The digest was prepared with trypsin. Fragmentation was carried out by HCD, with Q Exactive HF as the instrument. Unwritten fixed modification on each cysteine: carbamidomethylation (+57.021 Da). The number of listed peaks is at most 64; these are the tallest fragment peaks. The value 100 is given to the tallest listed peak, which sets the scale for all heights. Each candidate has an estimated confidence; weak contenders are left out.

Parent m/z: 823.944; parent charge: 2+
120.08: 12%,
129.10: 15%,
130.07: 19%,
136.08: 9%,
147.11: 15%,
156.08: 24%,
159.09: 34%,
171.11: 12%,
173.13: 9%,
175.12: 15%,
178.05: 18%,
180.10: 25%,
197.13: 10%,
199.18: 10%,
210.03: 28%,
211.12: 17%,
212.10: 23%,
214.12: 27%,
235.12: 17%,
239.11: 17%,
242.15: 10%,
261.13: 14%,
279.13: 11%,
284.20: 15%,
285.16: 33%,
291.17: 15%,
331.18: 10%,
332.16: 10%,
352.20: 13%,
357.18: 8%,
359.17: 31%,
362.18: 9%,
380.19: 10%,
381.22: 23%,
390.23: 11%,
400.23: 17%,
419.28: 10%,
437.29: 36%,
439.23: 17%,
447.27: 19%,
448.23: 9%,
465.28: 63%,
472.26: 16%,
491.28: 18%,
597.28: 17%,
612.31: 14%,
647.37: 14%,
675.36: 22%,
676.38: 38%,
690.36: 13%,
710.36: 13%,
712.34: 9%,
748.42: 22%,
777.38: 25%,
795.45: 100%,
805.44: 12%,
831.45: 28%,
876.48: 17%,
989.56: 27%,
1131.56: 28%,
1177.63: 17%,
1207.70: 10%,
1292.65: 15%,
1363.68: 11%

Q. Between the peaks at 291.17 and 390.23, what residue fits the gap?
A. The difference is 99.06, which corresponds to valine (V), residue mass 99.07.

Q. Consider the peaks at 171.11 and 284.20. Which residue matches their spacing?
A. The two peaks differ by 113.09; this matches leucine or isoleucine (L/I), residue mass 113.08.

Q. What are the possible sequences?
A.
1. LGIADGMLQTGVTVGSK, probability 0.99

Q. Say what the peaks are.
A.
  129.10 y1-H2O
  147.11 y1
  171.11 b2
  284.20 b3
  291.17 y3
  390.23 y4
  491.28 y5
  647.37 y7
  748.42 y8
  876.48 y9
  989.56 y10
  1177.63 y12
  1292.65 y13
  1363.68 y14

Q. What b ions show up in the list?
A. b2 and b3.

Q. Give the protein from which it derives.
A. NAD(P)H oxidoreductase RTN4IP1, mitochondrial (RTN4IP1, Q8WWV3), residues 311 to 327.